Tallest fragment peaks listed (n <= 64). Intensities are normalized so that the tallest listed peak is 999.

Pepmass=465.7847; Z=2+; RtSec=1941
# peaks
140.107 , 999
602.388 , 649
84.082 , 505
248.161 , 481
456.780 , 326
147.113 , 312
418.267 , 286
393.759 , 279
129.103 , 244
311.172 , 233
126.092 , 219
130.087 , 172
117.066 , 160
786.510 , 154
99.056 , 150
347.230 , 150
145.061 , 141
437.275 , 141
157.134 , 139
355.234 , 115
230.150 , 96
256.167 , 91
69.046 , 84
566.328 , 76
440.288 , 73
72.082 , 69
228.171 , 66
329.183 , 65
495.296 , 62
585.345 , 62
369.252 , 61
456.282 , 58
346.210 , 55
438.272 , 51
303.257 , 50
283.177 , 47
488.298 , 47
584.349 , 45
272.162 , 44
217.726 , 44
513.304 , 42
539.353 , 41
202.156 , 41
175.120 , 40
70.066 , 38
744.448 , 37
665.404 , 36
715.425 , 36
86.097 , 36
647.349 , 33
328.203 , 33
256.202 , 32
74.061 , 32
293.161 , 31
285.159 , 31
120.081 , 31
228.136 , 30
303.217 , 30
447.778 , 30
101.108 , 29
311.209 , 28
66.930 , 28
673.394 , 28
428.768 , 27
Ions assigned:
ion	m/z
y1 +K	147.113
y2 +T	248.161
y3 +V	347.230
y4 +A	418.267
y5 +K(prop)	602.388
y6 +K(prop)	786.510
y6 2+	393.759
y7 2+ +S	437.275
b2 +GS	145.061
b3 +K(prop)	329.183
b4 +K(prop)	513.304
y1-H2O	129.103
y1-NH3	130.087
y2-H2O	230.150
b3-H2O	311.172
b4-H2O	495.296
b5-H2O	566.328
b6-H2O	665.404
a2	117.066
precursor-H2O 2+	456.780
internal K(prop)A-CO	228.171
internal K(prop)A	256.167
internal SK(prop)	272.162
internal K(prop)AV	355.234
internal K(prop)K(prop)	369.252
internal SK(prop)K(prop)-H2O	438.272
internal K(prop)K(prop)A	440.288
internal SK(prop)K(prop)	456.282
internal K(prop)K(prop)AV	539.353
immonium V	72.082
immonium T	74.061
immonium K-NH3	84.082
immonium K	101.108
Best hit: GSK(prop)K(prop)AVTK
How sure: 90%
Error: +0.3 ppm; Share of listed intensity explained: 68%; Stretches of unproven order: none

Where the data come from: Biological source: Homo sapiens. The digest was prepared with trypsin. Acquired on Q Exactive HF with HCD.